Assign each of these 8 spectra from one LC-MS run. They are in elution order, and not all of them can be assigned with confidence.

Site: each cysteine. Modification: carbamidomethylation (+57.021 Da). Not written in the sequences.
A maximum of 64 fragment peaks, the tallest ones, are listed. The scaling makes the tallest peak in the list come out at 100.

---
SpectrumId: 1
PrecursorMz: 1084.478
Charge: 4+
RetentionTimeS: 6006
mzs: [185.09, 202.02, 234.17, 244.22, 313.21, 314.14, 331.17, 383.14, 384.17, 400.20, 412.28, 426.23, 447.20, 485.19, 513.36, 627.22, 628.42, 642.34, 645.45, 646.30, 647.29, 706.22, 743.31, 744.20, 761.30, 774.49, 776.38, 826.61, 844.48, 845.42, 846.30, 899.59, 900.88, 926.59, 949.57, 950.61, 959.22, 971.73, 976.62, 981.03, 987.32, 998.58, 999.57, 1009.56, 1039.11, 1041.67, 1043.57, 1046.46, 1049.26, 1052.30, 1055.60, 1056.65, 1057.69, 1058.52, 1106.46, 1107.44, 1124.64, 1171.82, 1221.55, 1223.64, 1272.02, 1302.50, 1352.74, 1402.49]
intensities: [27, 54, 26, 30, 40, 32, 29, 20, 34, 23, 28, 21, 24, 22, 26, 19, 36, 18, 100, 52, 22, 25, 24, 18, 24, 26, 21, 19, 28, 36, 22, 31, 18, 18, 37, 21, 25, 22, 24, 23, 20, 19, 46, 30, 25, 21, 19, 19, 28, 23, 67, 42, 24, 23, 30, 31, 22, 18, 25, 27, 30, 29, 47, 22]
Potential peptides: {"SNESLDDNEEEDGVTGTTTEDVTGTSREET[+79.9663]PLAEPTNVSK via the M+1 peak": "55%", "SNESLDDNEEEDGVTGTTTEDVTGTS[+79.9663]REETPLAEPTNVSK via the M+1 peak": "15%", "SNESLDDNEEEDGVTGTTTEDVTGT[+79.9663]SREETPLAEPTNVSK via the M+1 peak": "10%"}
The site of the modification is ambiguous.
Peak identities, assuming the first: 234.17 -> y(2), 447.20 -> y(4), 645.45 -> y(6), 774.49 -> y(7), 845.42 -> y(8), 1055.60 -> y(10), 1106.46 -> y(20) 2+, 1221.55 -> y(22) 2+, 1272.02 -> y(23) 2+, 900.88 -> y(25) 3+, 202.02 -> b(2), 331.17 -> b(3), 761.30 -> b(7), 899.59 -> y(17)-H3PO4 2+, 185.09 -> b(2)-NH3, 313.21 -> b(3)-H2O, 400.20 -> b(4)-H2O, 743.31 -> b(7)-H2O, 987.32 -> b(9)-NH3, 846.30 -> y(8) iso1, 1056.65 -> y(10) iso1

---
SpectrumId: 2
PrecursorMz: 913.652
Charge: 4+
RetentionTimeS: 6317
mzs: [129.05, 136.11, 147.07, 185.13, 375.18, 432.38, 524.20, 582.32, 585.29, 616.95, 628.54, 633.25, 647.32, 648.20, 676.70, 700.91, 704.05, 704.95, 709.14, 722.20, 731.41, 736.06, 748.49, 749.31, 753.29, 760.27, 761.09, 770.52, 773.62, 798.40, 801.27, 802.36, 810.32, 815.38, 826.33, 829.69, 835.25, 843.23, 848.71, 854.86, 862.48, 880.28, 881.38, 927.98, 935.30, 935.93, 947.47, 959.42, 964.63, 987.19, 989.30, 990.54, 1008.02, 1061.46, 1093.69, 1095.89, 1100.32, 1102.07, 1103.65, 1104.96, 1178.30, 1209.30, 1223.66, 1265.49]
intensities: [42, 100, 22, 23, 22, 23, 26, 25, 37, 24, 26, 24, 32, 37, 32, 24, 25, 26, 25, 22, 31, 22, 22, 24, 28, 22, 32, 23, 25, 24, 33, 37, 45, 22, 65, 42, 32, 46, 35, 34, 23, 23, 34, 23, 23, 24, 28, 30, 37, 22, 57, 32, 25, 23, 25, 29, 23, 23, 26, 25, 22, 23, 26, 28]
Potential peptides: {"KLPEDDQYLYSDDTNS[+79.9663]S[+79.9663]IIAEEELHHSVDK via the M+1 peak": "30%", "KLPEDDQYLYS[+79.9663]DDTNS[+79.9663]SIIAEEELHHSVDK via the M+1 peak": "15%", "KLPEDDQYLYSDDT[+79.9663]NS[+79.9663]SIIAEEELHHSVDK via the M+1 peak": "15%", "KLPEDDQYLYSDDT[+79.9663]NSS[+79.9663]IIAEEELHHSVDK via the M+1 peak": "10%"}
The site of the modification is ambiguous.
Peak identities, assuming the first: 147.07 -> y(1), 585.29 -> y(5), 722.20 -> y(6), 835.25 -> y(7), 964.63 -> y(8), 1093.69 -> y(9), 647.32 -> y(11) 2+, 760.27 -> y(13) 2+, 1104.96 -> y(27) 3+, 826.33 -> b(7), 989.30 -> b(8), 1265.49 -> b(10), 633.25 -> b(10) 2+, 676.70 -> b(11) 2+, 129.05 -> y(1)-H2O, 947.47 -> y(8)-NH3, 935.30 -> y(16)-H3PO4 2+, 798.40 -> a(7), 136.11 -> Y immonium

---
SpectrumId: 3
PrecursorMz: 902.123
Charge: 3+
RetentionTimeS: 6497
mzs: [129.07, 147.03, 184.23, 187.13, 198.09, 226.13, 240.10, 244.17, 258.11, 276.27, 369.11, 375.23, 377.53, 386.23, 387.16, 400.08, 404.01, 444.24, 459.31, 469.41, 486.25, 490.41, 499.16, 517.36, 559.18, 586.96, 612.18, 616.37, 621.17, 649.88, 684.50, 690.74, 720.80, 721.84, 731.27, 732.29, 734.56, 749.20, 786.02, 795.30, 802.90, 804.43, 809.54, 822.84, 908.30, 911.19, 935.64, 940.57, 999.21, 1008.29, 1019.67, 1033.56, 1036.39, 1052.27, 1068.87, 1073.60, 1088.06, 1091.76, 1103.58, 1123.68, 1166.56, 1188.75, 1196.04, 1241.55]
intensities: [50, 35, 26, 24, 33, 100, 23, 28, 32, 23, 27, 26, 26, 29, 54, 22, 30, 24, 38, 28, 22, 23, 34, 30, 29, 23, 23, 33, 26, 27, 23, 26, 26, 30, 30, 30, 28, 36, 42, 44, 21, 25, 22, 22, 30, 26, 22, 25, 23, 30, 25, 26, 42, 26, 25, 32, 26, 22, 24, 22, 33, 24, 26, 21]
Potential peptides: {"S[+79.9663]PTRVPEVSTPQLQDEQTLIQEK via the M+1 peak": "90%", "SPT[+79.9663]RVPEVSTPQLQDEQTLIQEK via the M+1 peak": "10%"}
The site of the modification is ambiguous.
Peak identities, assuming the first: 147.03 -> y(1), 276.27 -> y(2), 404.01 -> y(3), 731.27 -> y(6), 1103.58 -> y(9), 1091.76 -> y(19) 2+, 621.17 -> b(5), 616.37 -> b(11) 2+, 129.07 -> y(1)-H2O, 612.18 -> y(5)-H2O, 749.20 -> b(7)-H3PO4, 375.23 -> b(7)-H3PO4 2+, 1036.39 -> b(10)-H3PO4, 809.54 -> b(15)-H3PO4 2+, 517.36 -> y(4) or b(9) 2+

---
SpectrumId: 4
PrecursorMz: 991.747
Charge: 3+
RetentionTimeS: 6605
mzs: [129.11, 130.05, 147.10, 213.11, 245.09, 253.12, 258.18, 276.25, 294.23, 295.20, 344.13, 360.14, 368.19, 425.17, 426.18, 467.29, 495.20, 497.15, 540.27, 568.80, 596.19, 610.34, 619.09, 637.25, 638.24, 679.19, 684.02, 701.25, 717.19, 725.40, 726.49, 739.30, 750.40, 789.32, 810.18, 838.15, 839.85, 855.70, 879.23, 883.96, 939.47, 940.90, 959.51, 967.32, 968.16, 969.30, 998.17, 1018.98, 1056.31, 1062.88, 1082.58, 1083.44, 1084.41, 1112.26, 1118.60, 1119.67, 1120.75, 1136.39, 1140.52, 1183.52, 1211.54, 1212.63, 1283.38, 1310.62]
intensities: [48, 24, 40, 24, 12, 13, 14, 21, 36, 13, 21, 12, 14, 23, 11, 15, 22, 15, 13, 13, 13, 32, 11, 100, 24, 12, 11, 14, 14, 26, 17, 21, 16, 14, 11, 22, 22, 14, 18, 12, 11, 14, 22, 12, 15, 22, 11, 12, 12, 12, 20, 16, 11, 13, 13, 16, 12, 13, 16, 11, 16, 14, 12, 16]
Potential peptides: {"IEDHDEVEDEVDES[+79.9663]DKEEIPDMFK via the M+1 peak": "99%"}
Peak identities: 147.10 -> y(1), 294.23 -> y(2), 425.17 -> y(3), 213.11 -> y(3) 2+, 540.27 -> y(4), 637.25 -> y(5), 750.40 -> y(6), 879.23 -> y(7), 1136.39 -> y(9), 568.80 -> y(9) 2+, 495.20 -> b(4), 610.34 -> b(5), 739.30 -> b(6), 967.32 -> b(8), 1082.58 -> b(9), 1211.54 -> b(10), 1310.62 -> b(11), 1112.26 -> b(18) 2+, 129.11 -> y(1)-H2O, 276.25 -> y(2)-H2O, 1118.60 -> y(9)-H2O, 725.40 -> y(12)-H3PO4 2+, 1018.98 -> y(17)-H3PO4 2+, 1062.88 -> b(18)-H3PO4 2+, 1183.52 -> a(10), 1119.67 -> b(19)-H3PO4 2+ or y(9)-NH3, 638.24 -> y(5) iso1, 1083.44 -> b(9) iso1, 1212.63 -> b(10) iso1

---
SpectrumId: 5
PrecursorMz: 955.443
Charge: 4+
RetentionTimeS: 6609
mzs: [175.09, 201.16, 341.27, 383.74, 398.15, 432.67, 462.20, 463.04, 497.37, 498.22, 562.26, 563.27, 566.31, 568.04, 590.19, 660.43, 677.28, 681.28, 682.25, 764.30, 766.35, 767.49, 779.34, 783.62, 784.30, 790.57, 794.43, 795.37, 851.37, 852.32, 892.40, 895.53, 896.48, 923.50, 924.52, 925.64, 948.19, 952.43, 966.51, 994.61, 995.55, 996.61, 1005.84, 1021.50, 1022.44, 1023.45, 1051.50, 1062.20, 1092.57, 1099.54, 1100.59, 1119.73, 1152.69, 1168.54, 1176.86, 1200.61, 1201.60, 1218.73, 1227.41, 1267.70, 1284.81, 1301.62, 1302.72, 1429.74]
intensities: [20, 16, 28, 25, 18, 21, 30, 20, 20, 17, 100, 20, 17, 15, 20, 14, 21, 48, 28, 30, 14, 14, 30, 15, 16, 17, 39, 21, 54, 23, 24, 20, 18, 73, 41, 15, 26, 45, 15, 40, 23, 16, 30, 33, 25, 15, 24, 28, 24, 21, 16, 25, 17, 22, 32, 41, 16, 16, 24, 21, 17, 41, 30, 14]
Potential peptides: {"IRNIS[+79.9663]DLEAGTDTNDIDNTIHQTTFTSSDGTTQR via the M+1 peak": "98%"}
Peak identities: 175.09 -> y(1), 562.26 -> y(5), 677.28 -> y(6), 764.30 -> y(7), 851.37 -> y(8), 952.43 -> y(9), 1099.54 -> y(10), 1200.61 -> y(11), 1301.62 -> y(12), 1429.74 -> y(13), 948.19 -> y(17) 2+, 1005.84 -> y(18) 2+, 1062.20 -> y(19) 2+, 1119.73 -> y(20) 2+, 1176.86 -> y(21) 2+, 1227.41 -> y(22) 2+, 1284.81 -> y(23) 2+, 497.37 -> b(4), 779.34 -> b(6), 892.40 -> b(7), 1021.50 -> b(8), 1092.57 -> b(9), 566.31 -> b(5)-H3PO4, 681.28 -> b(6)-H3PO4, 341.27 -> b(6)-H3PO4 2+, 794.43 -> b(7)-H3PO4, 923.50 -> b(8)-H3PO4, 462.20 -> b(8)-H3PO4 2+, 994.61 -> b(9)-H3PO4, 1051.50 -> b(10)-H3PO4, 1152.69 -> b(11)-H3PO4, 1267.70 -> b(12)-H3PO4, 563.27 -> y(5) iso1, 795.37 -> b(7)-H3PO4 iso1, 852.32 -> y(8) iso1, 924.52 -> b(8)-H3PO4 iso1, 995.55 -> b(9)-H3PO4 iso1, 1022.44 -> b(8) iso1, 1100.59 -> y(10) iso1, 1201.60 -> y(11) iso1, 1302.72 -> y(12) iso1

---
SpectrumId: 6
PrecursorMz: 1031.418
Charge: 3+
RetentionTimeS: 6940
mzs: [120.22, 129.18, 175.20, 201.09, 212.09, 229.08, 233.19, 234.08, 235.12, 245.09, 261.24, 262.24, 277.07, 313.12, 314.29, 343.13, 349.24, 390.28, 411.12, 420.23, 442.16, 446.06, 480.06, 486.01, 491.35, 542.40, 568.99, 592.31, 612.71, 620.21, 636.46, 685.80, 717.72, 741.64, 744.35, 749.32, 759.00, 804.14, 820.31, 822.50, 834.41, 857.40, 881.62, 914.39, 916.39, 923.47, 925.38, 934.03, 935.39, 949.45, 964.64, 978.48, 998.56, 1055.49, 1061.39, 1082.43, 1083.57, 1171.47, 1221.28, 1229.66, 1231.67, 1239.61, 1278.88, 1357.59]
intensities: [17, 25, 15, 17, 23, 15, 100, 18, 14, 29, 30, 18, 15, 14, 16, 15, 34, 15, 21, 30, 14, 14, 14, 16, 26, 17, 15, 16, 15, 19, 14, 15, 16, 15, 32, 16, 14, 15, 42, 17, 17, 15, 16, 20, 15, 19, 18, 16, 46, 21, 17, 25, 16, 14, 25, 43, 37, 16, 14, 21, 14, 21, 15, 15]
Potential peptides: {"FIEATKES[+79.9663]DEDSDADEFFDAEEAASDK via the M+1 peak": "40%", "FIEAT[+79.9663]KESDEDSDADEFFDAEEAASDK via the M+1 peak": "35%", "FIEATKESDEDS[+79.9663]DADEFFDAEEAASDK via the M+1 peak": "10%"}
The site of the modification is ambiguous.
Peak identities, assuming the first: 349.24 -> y(3), 175.20 -> y(3) 2+, 420.23 -> y(4), 491.35 -> y(5), 620.21 -> y(6), 749.32 -> y(7), 820.31 -> y(8), 935.39 -> y(9), 1082.43 -> y(10), 1229.66 -> y(11), 261.24 -> b(2), 390.28 -> b(3), 129.18 -> y(1)-H2O, 233.19 -> a(2), 998.56 -> precursor-H3PO4 3+, 1083.57 -> y(10) iso1

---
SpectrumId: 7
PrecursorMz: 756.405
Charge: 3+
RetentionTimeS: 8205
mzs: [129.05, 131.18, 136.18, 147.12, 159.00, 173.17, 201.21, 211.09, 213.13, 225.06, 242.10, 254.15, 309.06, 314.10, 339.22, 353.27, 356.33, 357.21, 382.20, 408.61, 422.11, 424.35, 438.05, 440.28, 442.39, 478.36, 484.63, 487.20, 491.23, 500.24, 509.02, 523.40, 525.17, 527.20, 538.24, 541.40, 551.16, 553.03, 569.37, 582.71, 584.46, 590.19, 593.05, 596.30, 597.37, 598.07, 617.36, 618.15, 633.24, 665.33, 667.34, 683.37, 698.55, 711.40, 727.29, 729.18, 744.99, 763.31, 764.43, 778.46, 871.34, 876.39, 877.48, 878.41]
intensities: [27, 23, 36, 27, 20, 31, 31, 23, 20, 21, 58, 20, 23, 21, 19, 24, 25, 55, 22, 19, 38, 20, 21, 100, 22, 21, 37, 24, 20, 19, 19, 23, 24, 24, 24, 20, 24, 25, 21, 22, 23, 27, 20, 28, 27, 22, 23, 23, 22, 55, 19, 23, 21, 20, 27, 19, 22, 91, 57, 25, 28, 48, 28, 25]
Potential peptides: {"LQTAMSLGTVTTSVLPQT[+79.9663]PLK via the M+1 peak": "99%"}
Peak identities: 147.12 -> y(1), 357.21 -> y(3), 538.24 -> y(4), 763.31 -> y(6), 876.39 -> y(7), 242.10 -> b(2), 129.05 -> y(1)-H2O, 339.22 -> y(3)-H2O, 440.28 -> y(4)-H3PO4, 665.33 -> y(6)-H3PO4, 778.46 -> y(7)-H3PO4, 225.06 -> b(2)-NH3, 527.20 -> b(5)-H2O, 764.43 -> y(6) iso1

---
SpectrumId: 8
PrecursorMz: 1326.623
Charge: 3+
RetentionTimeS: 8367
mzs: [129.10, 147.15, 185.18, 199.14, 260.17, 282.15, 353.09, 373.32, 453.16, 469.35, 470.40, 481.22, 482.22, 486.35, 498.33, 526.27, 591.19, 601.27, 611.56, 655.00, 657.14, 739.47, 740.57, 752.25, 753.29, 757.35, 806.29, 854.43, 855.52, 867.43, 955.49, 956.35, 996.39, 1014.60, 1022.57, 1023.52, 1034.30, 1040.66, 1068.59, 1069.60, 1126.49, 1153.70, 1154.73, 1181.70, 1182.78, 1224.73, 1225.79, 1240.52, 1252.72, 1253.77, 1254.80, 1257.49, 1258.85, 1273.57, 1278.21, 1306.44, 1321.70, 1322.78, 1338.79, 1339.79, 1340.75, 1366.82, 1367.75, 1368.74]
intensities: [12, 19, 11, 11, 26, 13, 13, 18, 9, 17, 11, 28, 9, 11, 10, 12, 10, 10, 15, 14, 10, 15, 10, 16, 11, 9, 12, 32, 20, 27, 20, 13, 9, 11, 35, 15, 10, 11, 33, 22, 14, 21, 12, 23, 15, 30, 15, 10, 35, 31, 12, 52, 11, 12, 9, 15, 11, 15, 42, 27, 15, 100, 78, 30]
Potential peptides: {"RQNVLQDTLLANPPSAQSLADEEDDEDS[+79.9663]DEDIILK via the M+1 peak": "80%", "RQNVLQDTLLANPPSAQS[+79.9663]LADEEDDEDSDEDIILK via the M+1 peak": "10%", "RQNVLQDTLLANPPS[+79.9663]AQSLADEEDDEDSDEDIILK via the M+1 peak": "5%"}
The site of the modification is ambiguous.
Peak identities, assuming the first: 147.15 -> y(1), 260.17 -> y(2), 373.32 -> y(3), 486.35 -> y(4), 601.27 -> y(5), 1022.57 -> y(17) 2+, 1257.49 -> y(22) 2+, 1306.44 -> y(23) 2+, 498.33 -> b(4), 739.47 -> b(6), 854.43 -> b(7), 955.49 -> b(8), 1068.59 -> b(9), 1181.70 -> b(10), 1252.72 -> b(11), 1366.82 -> b(12), 469.35 -> y(4)-NH3, 1273.57 -> y(11)-H3PO4, 481.22 -> b(4)-NH3, 1153.70 -> a(10), 1224.73 -> a(11), 1338.79 -> a(12), 129.10 -> a(1) or y(1)-H2O, 482.22 -> b(4)-NH3 iso1, 855.52 -> b(7) iso1, 956.35 -> b(8) iso1, 1069.60 -> b(9) iso1, 1182.78 -> b(10) iso1, 1253.77 -> b(11) iso1, 1367.75 -> b(12) iso1

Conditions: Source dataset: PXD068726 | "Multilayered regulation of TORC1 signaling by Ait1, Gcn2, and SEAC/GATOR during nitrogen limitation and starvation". Organism: Saccharomyces cerevisiae. The protease here was trypsin. Mass spectrometer: Orbitrap Fusion Lumos. Fragment tolerance: 0.5 m/z.